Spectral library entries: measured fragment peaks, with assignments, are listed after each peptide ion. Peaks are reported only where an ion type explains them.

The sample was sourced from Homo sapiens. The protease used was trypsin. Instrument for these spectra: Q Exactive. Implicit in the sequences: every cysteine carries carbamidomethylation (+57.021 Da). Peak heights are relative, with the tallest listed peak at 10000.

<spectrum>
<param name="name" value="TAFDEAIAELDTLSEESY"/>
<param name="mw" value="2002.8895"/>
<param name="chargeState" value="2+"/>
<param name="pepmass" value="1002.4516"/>
<x>102.055 120.081 136.076 145.097 182.082 189.087 215.139 217.082 245.077 259.094 263.104 269.113 312.154 314.172 316.116 328.116 330.165 334.138 346.126 380.144 392.145 398.160 433.160 435.188 459.212 463.182 546.223 564.229 617.256 635.267 730.343 748.350 801.374 819.388 930.417 948.430 1061.514</x>
<intensity>2467 4006 4299 2372 10000 3511 1394 9468 1689 2052 1849 8438 3511 1697 3958 2605 2629 1566 6104 2113 1704 1473 2408 2766 1986 3660 2903 1738 5747 7183 3225 4709 1838 2588 1456 4219 1581</intensity>
<assignment>"imm. E" "imm. F" "imm. Y" "a2" "y1" "internal DT-CO" "internal TL" "internal DT" "internal DE" "internal EE" "internal FD" "y2" "internal LDT-H2O" "internal EAI" "internal DEA" "internal SEE-H2O" "internal LDT" "internal AFD" "internal SEE" "y3-H2O" "internal FDE" "y3" "internal SEES" "b4" "internal ELDT" "internal AFDE" "b5-H2O" "b5" "b6-H2O" "b6" "b7-H2O" "b7" "b8-H2O" "b8" "b9-H2O" "b9" "b10"</assignment>
</spectrum>
Reliability: high

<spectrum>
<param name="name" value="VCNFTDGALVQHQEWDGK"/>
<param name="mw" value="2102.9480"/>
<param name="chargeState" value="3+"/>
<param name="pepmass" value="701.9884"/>
<x>101.071 110.073 120.081 187.104 204.134 234.122 260.110 262.118 275.081 319.162 357.176 374.150 505.240 620.310 634.279 684.340 741.852 762.339 792.372 865.906 899.401 914.422 922.922 1009.437 1027.461 1126.530 1239.609 1367.658 1482.682</x>
<intensity>3103 3350 9146 4111 8633 4456 10000 2729 3687 3350 2573 2112 3711 2002 2827 5244 5015 2064 8784 4543 6812 2302 5044 3804 5542 6221 4353 2537 2954</intensity>
<assignment>"imm. Q" "imm. H" "imm. F" "y2-NH3" "y2" "internal NF-CO" "b2" "internal NF" "internal CN" "y3" "internal DGAL" "b3" "y4" "y10^2+" "y5" "y12^2+" "y13^2+" "y6" "y14^2+" "y15^2+" "y7" "y16-NH3^2+" "y16^2+" "y8-H2O" "y8" "y9" "y10" "y12" "y13"</assignment>
</spectrum>
Reliability: high

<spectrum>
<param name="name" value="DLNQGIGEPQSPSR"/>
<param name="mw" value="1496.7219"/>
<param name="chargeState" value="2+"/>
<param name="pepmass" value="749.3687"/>
<x>101.072 102.056 175.120 201.123 229.118 244.143 359.202 528.245 671.348 800.386 857.411 970.496 1027.521</x>
<intensity>1029 1284 3477 4812 1967 2544 1454 1401 7495 980 10000 2443 4670</intensity>
<assignment>"imm. Q" "imm. E" "y1" "a2" "b2" "y2-H2O" "y3" "b5" "y6" "y7" "y8" "y9" "y10"</assignment>
</spectrum>
Reliability: high

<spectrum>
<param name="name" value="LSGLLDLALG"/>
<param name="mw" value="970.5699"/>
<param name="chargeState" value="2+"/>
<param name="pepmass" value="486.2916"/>
<x>171.113 173.129 183.113 189.124 201.124 240.134 258.145 300.154 353.217 371.230 399.224 413.240 470.259 484.312 571.342 581.330 599.341 694.412 712.429 783.458</x>
<intensity>881 1871 804 10000 2234 1752 3596 2429 844 2457 1205 1525 696 1163 684 2512 6416 930 2419 1493</intensity>
<assignment>"y2-H2O" "a2" "b2-H2O" "y2" "b2" "b3-H2O" "b3" "internal DLA" "b4-H2O" "b4" "internal GLLD" "internal LDLA" "y5-H2O" "b5" "a6" "b6-H2O" "b6" "b7-H2O" "b7" "b8"</assignment>
</spectrum>
Reliability: high

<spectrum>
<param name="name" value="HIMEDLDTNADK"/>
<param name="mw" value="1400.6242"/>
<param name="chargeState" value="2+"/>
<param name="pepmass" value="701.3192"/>
<x>110.072 216.098 223.156 251.149 262.138 330.167 364.181 382.186 402.165 548.269 626.258 663.294 739.341 776.380 854.372 891.407 1020.445 1151.490 1264.576</x>
<intensity>9502 468 10000 5859 1338 589 1423 640 471 2031 861 653 663 836 986 876 1056 6211 1771</intensity>
<assignment>"imm. H" "internal TN" "a2" "b2" "y2" "internal LDT" "b3-H2O" "b3" "internal DTNA" "y5" "b5" "y6" "b6" "y7" "b7" "y8" "y9" "y10" "y11"</assignment>
</spectrum>
Reliability: high